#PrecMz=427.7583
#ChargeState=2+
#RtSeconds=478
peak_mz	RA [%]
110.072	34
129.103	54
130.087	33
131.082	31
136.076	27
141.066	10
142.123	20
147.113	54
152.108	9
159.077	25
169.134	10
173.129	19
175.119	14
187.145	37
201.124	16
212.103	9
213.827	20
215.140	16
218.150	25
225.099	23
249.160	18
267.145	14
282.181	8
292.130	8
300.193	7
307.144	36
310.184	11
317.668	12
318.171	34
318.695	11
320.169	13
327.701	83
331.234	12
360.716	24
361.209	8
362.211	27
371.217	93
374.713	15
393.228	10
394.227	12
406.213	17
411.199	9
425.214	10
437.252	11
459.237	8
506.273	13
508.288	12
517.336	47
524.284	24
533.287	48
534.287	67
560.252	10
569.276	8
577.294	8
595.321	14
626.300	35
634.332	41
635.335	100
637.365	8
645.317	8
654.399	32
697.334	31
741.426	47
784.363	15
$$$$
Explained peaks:
mz,ion
147.113,y1 +K
218.150,y2 +A
331.234,y3 +L
517.336,y5 +SV
654.399,y6 +H
327.701,y6^2
741.426,y7 +S
371.217,y7^2
201.124,b2 +IS
425.214,b4 +HS
524.284,b5 +V
637.365,b6 +L
129.103,y1-H2O
130.087,y1-NH3
318.695,y6-H2O^2
362.211,y7-H2O^2
320.169,b3-H2O
506.273,b5-H2O
173.129,a2
310.184,a3
282.181,int. SVL-H2O
300.193,int. SVL
411.199,int. SHSV
437.252,int. HSVL
110.072,H immonium
ID: ISHSVLAK, 0.99
Molecular formula: C38H67N11O11
Precursor error: -0.1 ppm
Bonds covered: 7 of 7
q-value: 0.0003
Organism: Danio rerio
Neutral mass: 853.502 Da

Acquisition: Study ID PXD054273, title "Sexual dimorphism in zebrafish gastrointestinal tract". organism=Danio rerio. Conditions of this sample: material: gastrointestinal tract. Protein digestion was performed with trypsin. Setup: Q Exactive HF, HCD.